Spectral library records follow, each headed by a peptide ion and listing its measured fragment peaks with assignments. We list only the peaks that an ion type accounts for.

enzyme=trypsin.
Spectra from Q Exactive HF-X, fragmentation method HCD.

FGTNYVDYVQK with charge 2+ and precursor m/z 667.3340
101.072 53 imm Q
120.083 999 imm F
129.104 138 y1-H2O
130.088 112 y1-NH3
136.077 184 imm Y
147.115 248 y1
159.078 63 internal GT
177.105 138 a2
198.090 80 internal TN-H2O
205.100 402 b2
216.101 173 internal TN
228.138 76 internal VQ
250.121 73 internal NY-CO
255.112 63 internal GTN-H2O
257.164 190 y2-H2O
258.148 307 y2-NH3
273.122 40 internal GTN
275.175 342 y2
278.117 59 internal NY
279.100 55 internal DY
288.139 80 b3-H2O
306.149 160 b3
374.243 228 y3
378.169 177 internal YVD
379.168 76 internal TNY
402.182 89 b4-H2O
403.166 162 b4-NH3
420.192 59 b4
477.240 58 internal VDYV
537.314 324 y4
541.234 47 internal YVDY
555.262 63 a5
556.284 67 y9-H2O^2
565.250 58 b5-H2O
566.232 63 b5-NH3
583.262 84 b5
584.792 77 y10-H2O^2
652.339 626 y5
658.325 69 p-H2O^2
751.408 763 y6
914.474 440 y7
1011.498 53 y8-NH3
1028.519 282 y8
1129.567 92 y9
1186.589 161 y10
Match probability: 99%

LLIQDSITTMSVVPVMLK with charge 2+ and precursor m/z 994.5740
101.073 43 imm Q
129.104 41 y1-H2O
147.115 72 y1
197.131 52 internal VP
199.183 249 a2
227.178 564 b2
242.153 151 internal IQ
244.097 98 internal QD
260.200 89 y2
328.171 88 internal PVM
340.265 102 b3
355.238 57 internal LIQ
357.181 187 internal IQD
391.244 133 y3
441.256 67 internal PVML
444.214 61 internal IQDS
470.267 64 internal LIQD
583.360 64 b5
587.366 999 y5
652.376 80 b6-H2O
670.387 88 b6
686.438 210 y6
765.459 42 b7-H2O
785.496 58 y7
815.933 43 y15-H2O^2
816.441 54 y15-NH3^2
872.543 204 y8
1003.584 163 y9
1099.593 51 b10-NH3
1104.629 176 y10
1205.678 400 y11
1318.768 80 y12
1405.801 105 y13
1520.832 111 y14
1521.841 133 y14 13C
Match probability: 99%

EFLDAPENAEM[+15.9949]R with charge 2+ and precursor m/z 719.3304
120.082 215 imm F
175.121 88 y1
249.127 562 a2
259.111 171 b2-H2O
277.122 508 b2
300.159 94 internal LDA
322.157 134 y2
372.198 198 b3-H2O
376.193 89 internal FLD
431.696 317 y7^2
467.215 108 y8^2
487.225 244 b4-H2O
505.235 76 b4
522.239 58 y4
572.288 54 y5-CH4SO
636.287 99 y5
765.328 80 y6
798.384 623 y7-CH4SO
862.383 999 y7
869.424 164 y8-CH4SO
933.421 277 y8
984.448 192 y9-CH4SO
1048.449 345 y9
1097.535 93 y10-CH4SO
Match probability: 99%